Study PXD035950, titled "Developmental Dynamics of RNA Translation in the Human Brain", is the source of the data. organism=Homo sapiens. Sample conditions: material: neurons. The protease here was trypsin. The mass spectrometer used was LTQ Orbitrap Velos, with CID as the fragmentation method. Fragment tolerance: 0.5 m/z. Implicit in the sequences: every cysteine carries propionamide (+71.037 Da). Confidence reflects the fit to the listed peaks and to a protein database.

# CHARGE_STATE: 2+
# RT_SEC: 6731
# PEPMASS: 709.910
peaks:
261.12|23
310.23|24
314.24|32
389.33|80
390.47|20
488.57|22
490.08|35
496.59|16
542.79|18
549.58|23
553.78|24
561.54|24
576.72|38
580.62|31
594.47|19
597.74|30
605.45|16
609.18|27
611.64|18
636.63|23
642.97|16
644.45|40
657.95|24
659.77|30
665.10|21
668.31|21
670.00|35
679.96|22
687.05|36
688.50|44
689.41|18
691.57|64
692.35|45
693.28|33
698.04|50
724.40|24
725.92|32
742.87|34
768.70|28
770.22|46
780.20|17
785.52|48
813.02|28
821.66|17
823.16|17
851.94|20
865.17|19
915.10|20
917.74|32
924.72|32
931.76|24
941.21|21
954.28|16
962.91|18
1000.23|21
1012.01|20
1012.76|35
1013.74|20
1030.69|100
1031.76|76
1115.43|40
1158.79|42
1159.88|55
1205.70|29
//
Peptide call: TLVFDVELLKLE
Est. probability: 0.90
PTMs: none
Elemental formula: C67H111N13O20
Explained intensity: 22%
Precursor neutral mass: 1417.805 Da
Order taken from the database: L2-V3, F4-L9
Matched peaks:
| m/z | ion |
|---|---|
| 261.12 | y2 |
| 389.33 | y3 |
| 659.77 | y11++ |
| 314.24 | b3 |
| 1030.69 | b9 |
| 1158.79 | b10 |
| 636.63 | b11++ |
| 390.47 | y3 isotope |
| 1031.76 | b9 isotope |